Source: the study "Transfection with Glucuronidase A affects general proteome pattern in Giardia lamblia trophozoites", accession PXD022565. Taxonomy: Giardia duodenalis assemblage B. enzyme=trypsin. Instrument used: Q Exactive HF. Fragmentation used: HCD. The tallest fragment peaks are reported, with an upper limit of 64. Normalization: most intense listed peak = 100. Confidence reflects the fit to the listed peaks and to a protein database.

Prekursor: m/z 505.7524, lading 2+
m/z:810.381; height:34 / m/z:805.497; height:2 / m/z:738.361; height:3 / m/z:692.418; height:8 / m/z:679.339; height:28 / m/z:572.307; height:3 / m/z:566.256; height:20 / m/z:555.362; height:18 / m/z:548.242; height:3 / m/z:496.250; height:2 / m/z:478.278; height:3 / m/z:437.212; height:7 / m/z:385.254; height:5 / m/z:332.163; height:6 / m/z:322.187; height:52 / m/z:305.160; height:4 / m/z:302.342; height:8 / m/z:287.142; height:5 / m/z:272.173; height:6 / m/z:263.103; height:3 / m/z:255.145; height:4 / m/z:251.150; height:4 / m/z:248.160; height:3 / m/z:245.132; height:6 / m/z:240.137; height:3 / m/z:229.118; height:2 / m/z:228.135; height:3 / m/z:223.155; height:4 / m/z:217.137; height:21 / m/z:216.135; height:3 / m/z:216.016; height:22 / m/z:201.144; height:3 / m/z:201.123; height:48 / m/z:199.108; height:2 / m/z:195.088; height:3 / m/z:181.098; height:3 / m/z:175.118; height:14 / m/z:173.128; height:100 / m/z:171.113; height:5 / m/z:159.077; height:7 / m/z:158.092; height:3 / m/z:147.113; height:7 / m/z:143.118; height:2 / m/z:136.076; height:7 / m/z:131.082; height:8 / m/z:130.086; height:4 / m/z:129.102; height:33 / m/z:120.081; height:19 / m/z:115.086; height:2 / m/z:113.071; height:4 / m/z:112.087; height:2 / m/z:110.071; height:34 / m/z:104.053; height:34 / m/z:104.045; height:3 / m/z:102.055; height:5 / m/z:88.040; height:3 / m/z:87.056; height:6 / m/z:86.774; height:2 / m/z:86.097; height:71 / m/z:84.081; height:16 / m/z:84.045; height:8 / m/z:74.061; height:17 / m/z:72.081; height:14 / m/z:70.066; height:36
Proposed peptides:
1. SLMIEDFR (99%)
PTMs: none; Share of listed intensity explained: 60%; Cleavages seen: 6 of 7; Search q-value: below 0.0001; Protein match: 40S ribosomal protein S6 (QR46_2617, A0A132NTI8); Protein positions: 21-28; Taxon: Giardia duodenalis
Fragment annotation:
- a2, 173.128
- imm L/I, 86.097
- y2, 322.187
- b2, 201.123
- imm M, 104.053
- y6, 810.381
- y5, 679.339
- internal LM-28, 217.137
- y4, 566.256
- imm F, 120.081
- y1, 175.118
- imm E-18, 84.045
- y3, 437.212
- b3, 332.163
- internal LM, 245.132
- imm E, 102.055
- y2-17, 305.160
- y4-18, 548.242
- imm D, 88.040
- internal DF, 263.103
- y1-17, 158.092
- imm R-17, 112.087